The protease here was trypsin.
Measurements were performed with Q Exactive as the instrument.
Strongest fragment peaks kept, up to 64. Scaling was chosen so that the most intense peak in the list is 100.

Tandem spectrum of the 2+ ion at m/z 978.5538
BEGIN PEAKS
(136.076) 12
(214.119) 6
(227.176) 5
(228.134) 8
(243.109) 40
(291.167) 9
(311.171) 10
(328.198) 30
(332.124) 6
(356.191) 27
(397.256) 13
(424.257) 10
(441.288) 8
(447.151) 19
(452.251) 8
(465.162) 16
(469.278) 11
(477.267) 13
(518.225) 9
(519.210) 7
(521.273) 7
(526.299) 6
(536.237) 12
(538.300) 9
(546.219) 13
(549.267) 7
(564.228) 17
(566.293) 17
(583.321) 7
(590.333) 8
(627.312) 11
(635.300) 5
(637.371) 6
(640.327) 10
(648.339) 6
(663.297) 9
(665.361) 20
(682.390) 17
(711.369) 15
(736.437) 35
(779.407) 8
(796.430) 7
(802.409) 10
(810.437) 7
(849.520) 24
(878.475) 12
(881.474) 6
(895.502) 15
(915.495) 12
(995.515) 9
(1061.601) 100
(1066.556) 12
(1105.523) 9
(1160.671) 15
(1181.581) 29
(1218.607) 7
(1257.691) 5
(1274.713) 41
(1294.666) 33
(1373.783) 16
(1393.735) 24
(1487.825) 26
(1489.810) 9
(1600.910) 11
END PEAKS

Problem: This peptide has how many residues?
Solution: Number of residues: 18.

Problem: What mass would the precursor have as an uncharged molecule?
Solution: 1955.093 Da = 2 × (m/z − 1.00728).

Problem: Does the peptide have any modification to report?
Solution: No reportable modification.

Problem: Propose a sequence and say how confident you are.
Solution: {"AGNILNVNVPDLPLEHIK": 0.99}

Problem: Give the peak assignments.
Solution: NV internal (214.119) | IL internal (227.176) | NI internal (228.134) | b3 (243.109) | NVP internal (311.171) | a4 (328.198) | b4 (356.191) | y3 (397.256) | a5 (441.288) | b5-NH3 (452.251) | b5 (469.278) | y4 (526.299) | b6-NH3 (566.293) | b6 (583.321) | PLEHI internal (590.333) | b7-NH3 (665.361) | b7 (682.390) | y6 (736.437) | b8-NH3 (779.407) | b8 (796.430) | y7 (849.520) | b9-NH3 (878.475) | b9 (895.502) | y9 (1061.601) | y10 (1160.671) | y11-NH3 (1257.691) | y11 (1274.713) | y12 (1373.783) | y13 (1487.825) | y14 (1600.910)
Probable second peptide in the scan: EGYDVVIDANAVAYSVSGK, charge 2, m/z 978.98; its peaks: y3 (291.167) | b4 (465.162) | y5 (477.267) | b5 (564.228) | y6 (640.327) | b6 (663.297) | y7 (711.369) | y8 (810.437) | y9 (881.474) | y10 (995.515) | y11 (1066.556) | y12 (1181.581) | y13 (1294.666) | y14 (1393.735)